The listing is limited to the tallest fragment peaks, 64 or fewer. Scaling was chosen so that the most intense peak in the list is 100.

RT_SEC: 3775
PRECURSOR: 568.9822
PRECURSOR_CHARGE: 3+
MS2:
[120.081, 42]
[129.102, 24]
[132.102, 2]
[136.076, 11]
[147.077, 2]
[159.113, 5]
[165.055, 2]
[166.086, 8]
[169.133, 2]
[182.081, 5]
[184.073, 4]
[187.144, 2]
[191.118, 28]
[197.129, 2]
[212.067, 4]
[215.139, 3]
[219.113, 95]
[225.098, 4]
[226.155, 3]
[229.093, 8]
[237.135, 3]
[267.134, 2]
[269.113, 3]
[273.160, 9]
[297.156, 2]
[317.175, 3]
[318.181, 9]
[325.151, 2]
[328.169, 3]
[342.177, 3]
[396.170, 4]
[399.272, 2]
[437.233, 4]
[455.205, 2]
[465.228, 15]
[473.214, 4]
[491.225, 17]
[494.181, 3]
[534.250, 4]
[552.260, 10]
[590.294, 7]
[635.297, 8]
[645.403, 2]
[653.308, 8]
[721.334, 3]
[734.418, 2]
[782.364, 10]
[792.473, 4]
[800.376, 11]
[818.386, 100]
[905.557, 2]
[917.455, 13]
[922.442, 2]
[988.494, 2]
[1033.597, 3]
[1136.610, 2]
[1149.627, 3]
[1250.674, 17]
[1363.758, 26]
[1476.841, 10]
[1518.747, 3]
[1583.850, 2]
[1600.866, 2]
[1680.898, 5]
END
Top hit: NNILTDELFKRTIQ - 99%
Modifications: none | Elemental formula: C75H125N21O24 | Monoisotopic mass: 1703.9206 Da | Cleavages seen: 8 of 13 | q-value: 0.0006 | Protein's organism: Homo sapiens | Neutral mass: 1703.925 Da | Residues whose order the peaks leave open: D6-E7, K10-I13
Assignments:
imm F 120.081
y1+ 147.077
b2-NH3+ 212.067
b2+ 229.093
b3-NH3+ 325.151
b3+ 342.177
y5+ 645.403
b7-H2O+ 782.364
y6+ 792.473
b7+ 800.376
y7+ 905.557
y9+ 1149.627
y10+ 1250.674
y11+ 1363.758
y12+ 1476.841
Likely co-fragmented peptide: FAVPMVHSTF (2+, m/z 568.28): y1+ 166.086, b2+ 219.113, y2+ 267.134, b3+ 318.181, y4+ 491.225, y5+ 590.294, y6+ 721.334, y7+ 818.386, y8+ 917.455, y9+ 988.494

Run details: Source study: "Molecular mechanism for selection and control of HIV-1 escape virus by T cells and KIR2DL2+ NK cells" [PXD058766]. Organisms in this study: Homo sapiens and Human immunodeficiency virus 1. The study examines how HLA-C*12:02-restricted CD8+ T cells select an HIV-1 Pol escape mutant (PolV472A) and how KIR2DL2+ NK cells recognise cells infected with it. HLA class I immunopeptidomes were profiled from CD4.221-C*12:02 cells infected with wild-type NL4-3 or the PolV472A mutant virus, each sample split into odd and even HPLC fraction pools. Recorded for this sample: strain: CD4.221-C*12:02; material: B lymphoblastoid cells; treatment: HIV-1 NL4-3 PolV472A infection; genotype: virus Pol V472A mutant; time: 3 days post infection; extract: HLA class I peptides (W6/32 immunoprecipitation); fraction: even fraction pool. Take into account that no protease digestion was applied to these peptides. Acquisition instrument: Q Exactive HF.